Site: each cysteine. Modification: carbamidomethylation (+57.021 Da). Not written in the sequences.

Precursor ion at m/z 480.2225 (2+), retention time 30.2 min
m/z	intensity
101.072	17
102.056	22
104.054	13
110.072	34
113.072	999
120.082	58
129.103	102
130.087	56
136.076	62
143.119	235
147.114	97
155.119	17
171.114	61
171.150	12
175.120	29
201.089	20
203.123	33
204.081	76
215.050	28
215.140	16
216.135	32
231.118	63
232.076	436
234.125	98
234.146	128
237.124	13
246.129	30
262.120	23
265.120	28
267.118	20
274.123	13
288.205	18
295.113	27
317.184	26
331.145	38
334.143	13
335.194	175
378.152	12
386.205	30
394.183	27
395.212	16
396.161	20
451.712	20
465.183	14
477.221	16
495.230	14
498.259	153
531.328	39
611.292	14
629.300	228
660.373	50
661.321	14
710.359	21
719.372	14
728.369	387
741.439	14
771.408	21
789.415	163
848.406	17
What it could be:
* [Carbamyl]-GMVMYTSK: 99%
Modified residues: carbamylation on the N-terminus
Chemical formula: C40H66N10O13S2
Explained intensity: 51%
Backbone bonds with an ion: 6 of 7
Measured neutral mass: 958.430 Da
Order not fixed by the main ion series: G1-M2
What each peak is: 232.08 b2 | 728.37 y6 | 629.30 y5 | 335.19 y3 | 498.26 y4 | 234.15 y2 | 129.10 y1-H2O | 147.11 y1 | 204.08 a2 | 231.12 int MV | 136.08 Y immonium | 130.09 y1-NH3 | 331.15 b3 | 203.12 int MV-CO | 216.14 y2-H2O | 265.12 int YT | 394.18 int VMY | 295.11 int MY | 317.18 y3-H2O | 710.36 y6-H2O | 267.12 int MY-CO | 396.16 int MYT | 611.29 y5-H2O | 495.23 int VMYT | 237.12 int YT-CO | 104.05 M immonium | 378.15 int MYT-H2O

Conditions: Source species: Homo sapiens. Conditions of this sample: material: saliva; clinical group: healthy; fraction: 7. Protein digestion was performed with trypsin. Ions fragmented via HCD.